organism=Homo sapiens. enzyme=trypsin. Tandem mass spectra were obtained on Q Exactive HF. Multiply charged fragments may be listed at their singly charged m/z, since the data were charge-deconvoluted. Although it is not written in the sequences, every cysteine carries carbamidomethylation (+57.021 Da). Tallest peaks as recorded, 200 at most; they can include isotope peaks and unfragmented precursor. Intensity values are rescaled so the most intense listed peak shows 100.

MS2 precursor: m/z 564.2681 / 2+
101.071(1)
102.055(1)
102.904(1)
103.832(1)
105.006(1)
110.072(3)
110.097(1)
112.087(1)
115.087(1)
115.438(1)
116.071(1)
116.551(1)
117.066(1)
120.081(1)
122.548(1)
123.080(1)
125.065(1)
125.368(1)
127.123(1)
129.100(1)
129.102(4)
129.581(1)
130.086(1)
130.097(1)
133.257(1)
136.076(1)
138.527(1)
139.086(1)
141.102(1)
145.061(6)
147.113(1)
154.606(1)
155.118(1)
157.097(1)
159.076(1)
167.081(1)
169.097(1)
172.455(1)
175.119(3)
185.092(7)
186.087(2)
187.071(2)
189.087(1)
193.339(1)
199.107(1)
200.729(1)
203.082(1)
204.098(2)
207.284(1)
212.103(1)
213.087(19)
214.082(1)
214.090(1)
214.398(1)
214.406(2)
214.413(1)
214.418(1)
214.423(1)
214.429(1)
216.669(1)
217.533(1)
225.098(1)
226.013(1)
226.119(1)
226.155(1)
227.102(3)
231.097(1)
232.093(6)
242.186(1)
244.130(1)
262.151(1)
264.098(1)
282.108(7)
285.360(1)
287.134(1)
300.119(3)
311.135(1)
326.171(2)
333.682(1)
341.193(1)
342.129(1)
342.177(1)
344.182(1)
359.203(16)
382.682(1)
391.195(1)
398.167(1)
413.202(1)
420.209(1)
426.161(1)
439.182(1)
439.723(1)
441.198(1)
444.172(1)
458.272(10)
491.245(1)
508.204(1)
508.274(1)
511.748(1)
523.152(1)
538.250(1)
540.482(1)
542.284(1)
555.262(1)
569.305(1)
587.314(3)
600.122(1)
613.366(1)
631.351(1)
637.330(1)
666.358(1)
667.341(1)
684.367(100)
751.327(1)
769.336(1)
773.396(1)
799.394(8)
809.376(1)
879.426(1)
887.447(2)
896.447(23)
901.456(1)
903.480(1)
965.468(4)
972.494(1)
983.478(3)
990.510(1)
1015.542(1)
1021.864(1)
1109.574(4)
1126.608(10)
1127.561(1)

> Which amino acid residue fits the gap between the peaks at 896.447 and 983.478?
The match is serine (S): gap 87.031, residue mass 87.032.

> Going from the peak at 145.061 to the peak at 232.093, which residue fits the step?
Subtraction gives 87.032, which matches the residue mass of serine (S) (87.032).

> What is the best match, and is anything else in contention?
{"SGSPDPEVPSR": "99%"}

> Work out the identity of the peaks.
102.055 imm(E), 112.087 imm(R-NH3), 117.066 a2+, 145.061 b2+, 157.097 internal-SP-CO, 167.081 internal-SP-H2O, 175.119 y1+, 185.092 internal-SP, 199.107 internal-PE-CO, 204.098 a3+, 213.087 internal-PD, 214.082 b3-H2O+, 214.090 internal-PD isotope, 227.102 internal-PE, 232.093 b3+, 262.151 y2+, 282.108 internal-SPD-H2O, 300.119 internal-SPD, 311.135 b4-H2O+, 326.171 internal-PEV, 333.682 y6-H2O++, 341.193 y3-H2O+, 342.129 internal-DPE, 342.177 y3-NH3+, 359.203 y3+, 391.195 y7-H2O++, 413.202 internal-EVPS, 426.161 b5-H2O+, 439.182 internal-PDPE, 439.723 y8-H2O++, 441.198 internal-DPEV, 444.172 b5+, 458.272 y4+, 511.748 y10-H2O++, 538.250 internal-PDPEV, 555.262 precursor-H2O++, 569.305 y5-H2O+, 587.314 y5+, 666.358 y6-H2O+, 667.341 y6-NH3+, 684.367 y6+, 751.327 b8-H2O+, 769.336 b8+, 799.394 y7+, 879.426 y8-NH3+, 896.447 y8+, 965.468 y9-H2O+, 983.478 y9+

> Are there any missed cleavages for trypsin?
Missed sites: 0.

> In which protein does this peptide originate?
EZH inhibitory protein (EZHIP, Q86X51), residues 385 to 395.

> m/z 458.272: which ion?
The peak at m/z 458.272 is assigned to y4+, which represents the last 4 residues (VPSR), charge 1+.